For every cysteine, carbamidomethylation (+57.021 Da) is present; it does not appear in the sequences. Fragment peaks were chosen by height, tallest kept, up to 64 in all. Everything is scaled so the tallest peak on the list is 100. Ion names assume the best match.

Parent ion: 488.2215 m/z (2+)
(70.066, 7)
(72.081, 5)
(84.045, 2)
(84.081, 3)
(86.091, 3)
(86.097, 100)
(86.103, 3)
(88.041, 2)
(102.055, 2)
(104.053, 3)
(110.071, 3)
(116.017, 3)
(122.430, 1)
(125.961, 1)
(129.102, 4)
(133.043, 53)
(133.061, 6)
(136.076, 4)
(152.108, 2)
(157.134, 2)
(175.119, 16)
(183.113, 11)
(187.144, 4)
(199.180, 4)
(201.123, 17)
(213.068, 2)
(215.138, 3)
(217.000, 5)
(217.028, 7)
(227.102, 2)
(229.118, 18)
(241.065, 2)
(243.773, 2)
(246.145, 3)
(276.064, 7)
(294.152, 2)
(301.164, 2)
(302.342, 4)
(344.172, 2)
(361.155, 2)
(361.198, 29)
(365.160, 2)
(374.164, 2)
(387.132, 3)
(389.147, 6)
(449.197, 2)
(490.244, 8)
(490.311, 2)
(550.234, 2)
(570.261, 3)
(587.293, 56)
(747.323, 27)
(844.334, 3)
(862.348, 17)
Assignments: imm. P (70.066) | imm. E-18 (84.045) | imm. L/I (86.097) | imm. D (88.041) | imm. E (102.055) | imm. C(cam) (133.043) | y1 (175.119) | a2 (201.123) | internal-PE (227.102) | b2 (229.118) | internal-DC (276.064) | y4^2+ (294.152) | y2-17 (344.172) | a3 (361.155) | y2 (361.198) | y5-18^2+ (365.160) | y5^2+ (374.164) | internal-CPE (387.132) | b3 (389.147) | y3 (490.244) | y4-17 (570.261) | y4 (587.293) | y5 (747.323) | y6-18 (844.334) | y6 (862.348)
Peptide call: LDCPEWR 0.99
Mods: only the fixed ones | Formula: C42H62N12O13S | Protein: Antigen GTA-2 (QR46_1338, A0A132NX99) | Protein positions: 195-201 | Taxon: Giardia duodenalis | Measured neutral mass: 974.428 Da

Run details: The sample was obtained from Giardia duodenalis assemblage B. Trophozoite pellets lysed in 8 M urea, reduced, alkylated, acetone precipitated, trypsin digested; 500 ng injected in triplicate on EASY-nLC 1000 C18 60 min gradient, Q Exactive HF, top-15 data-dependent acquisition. The proteins underwent trypsin digestion. The fragmentation method was HCD, and the measurements were made on Q Exactive HF.